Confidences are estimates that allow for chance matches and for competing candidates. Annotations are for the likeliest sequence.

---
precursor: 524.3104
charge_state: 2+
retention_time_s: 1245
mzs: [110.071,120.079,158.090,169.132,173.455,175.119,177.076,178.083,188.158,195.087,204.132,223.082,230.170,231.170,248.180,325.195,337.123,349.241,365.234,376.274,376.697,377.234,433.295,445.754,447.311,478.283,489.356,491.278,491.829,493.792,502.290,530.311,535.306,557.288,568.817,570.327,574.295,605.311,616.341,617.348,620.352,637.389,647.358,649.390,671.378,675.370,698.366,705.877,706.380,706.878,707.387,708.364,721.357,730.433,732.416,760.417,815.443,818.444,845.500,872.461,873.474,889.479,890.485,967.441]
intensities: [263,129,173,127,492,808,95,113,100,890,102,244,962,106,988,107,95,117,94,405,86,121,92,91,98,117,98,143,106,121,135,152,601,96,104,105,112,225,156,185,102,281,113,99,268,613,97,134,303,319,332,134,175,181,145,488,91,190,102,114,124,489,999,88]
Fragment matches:
mz,ion
175.12,y1
570.33,y5
671.38,y6
377.23,b1
478.28,b2
535.31,b3
760.42,b5
158.09,y1-17
349.24,a1
732.42,a5
120.08,imm F
230.17,cleaved tag
Rank 1: [TMT6plex]-FTGPQIR
Probability correct: 90%
Modified residues: a TMT 6/10/11-plex tag on the N-terminus; Formula: C45[13C]4H79N12[15N]O12; Explained intensity: 26%; Backbone bonds with an ion: 5 of 6; Measured neutral mass: 1046.606 Da

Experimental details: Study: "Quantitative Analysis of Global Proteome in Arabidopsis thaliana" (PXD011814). Species sampled: Arabidopsis thaliana. Sample details: material: seedling. Proteins were subjected to digestion with trypsin. The spectra come from Q Exactive, and fragmentation was by HCD.